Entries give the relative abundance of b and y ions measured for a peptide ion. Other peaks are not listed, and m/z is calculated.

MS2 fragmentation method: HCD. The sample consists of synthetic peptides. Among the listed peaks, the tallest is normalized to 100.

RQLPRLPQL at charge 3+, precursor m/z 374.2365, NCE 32
<peaks>
132.102 = 18.2 y1
285.167 = 18.9 b2
326.206 = 100.0 b5²⁺
382.748 = 37.3 b6²⁺
398.251 = 9.5 b3
431.275 = 8.1 b7²⁺
495.304 = 7.5 b4
</peaks>

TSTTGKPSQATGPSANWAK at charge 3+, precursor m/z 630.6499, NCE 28
<peaks>
147.113 = 20.8 y1
189.087 = 55.0 b2
218.150 = 10.4 y2
387.201 = 80.2 y7²⁺
404.229 = 7.0 y3
415.711 = 28.5 y8²⁺
466.235 = 10.4 y9²⁺
501.754 = 6.5 y10²⁺
518.272 = 12.4 y4
589.309 = 15.7 y5
609.299 = 10.9 y12²⁺
657.826 = 14.0 y13²⁺
676.341 = 26.3 y6
750.384 = 37.6 y15²⁺
773.394 = 95.1 y7
800.908 = 57.7 y16²⁺
830.416 = 100.0 y8
851.431 = 85.0 y17²⁺
888.442 = 12.7 b9
931.463 = 58.0 y9
959.479 = 19.3 b10
1002.500 = 16.7 y10
1060.527 = 21.4 b11
1117.548 = 9.8 b12
1314.644 = 21.7 y13
</peaks>

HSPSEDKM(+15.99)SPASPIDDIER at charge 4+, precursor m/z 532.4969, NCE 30
<peaks>
175.119 = 8.9 y1
225.098 = 31.0 b2
304.162 = 6.1 y2
339.143 = 1.0 b9³⁺
409.183 = 4.5 b4
417.246 = 15.4 y3
424.184 = 5.5 b12³⁺
429.222 = 43.5 y7²⁺
456.535 = 1.7 b13³⁺
472.738 = 4.1 y8²⁺
508.211 = 22.2 b9²⁺
532.273 = 55.0 y4
538.226 = 4.4 b5
592.256 = 13.9 b11²⁺
635.772 = 33.0 b12²⁺
647.299 = 100.0 y5
653.253 = 4.2 b6
760.384 = 27.1 y6
857.436 = 22.6 y7
944.468 = 3.1 y8
</peaks>

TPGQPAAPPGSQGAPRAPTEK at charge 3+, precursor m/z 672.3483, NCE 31
<peaks>
147.113 = 6.3 y1
199.108 = 6.7 b2
256.129 = 4.4 b3
273.150 = 13.4 y5²⁺
384.188 = 35.2 b4
545.293 = 1.9 y5
552.278 = 2.8 b6
623.315 = 8.8 b7
648.339 = 9.4 y13²⁺
696.865 = 100.0 y14²⁺
732.384 = 18.4 y15²⁺
767.902 = 4.6 y16²⁺
798.447 = 6.2 y7
816.429 = 69.3 y17²⁺
817.420 = 12.4 b9
908.969 = 2.9 y19²⁺
926.505 = 3.9 y9
934.966 = 2.7 b20²⁺
1295.670 = 6.0 y13
1392.723 = 5.0 y14
</peaks>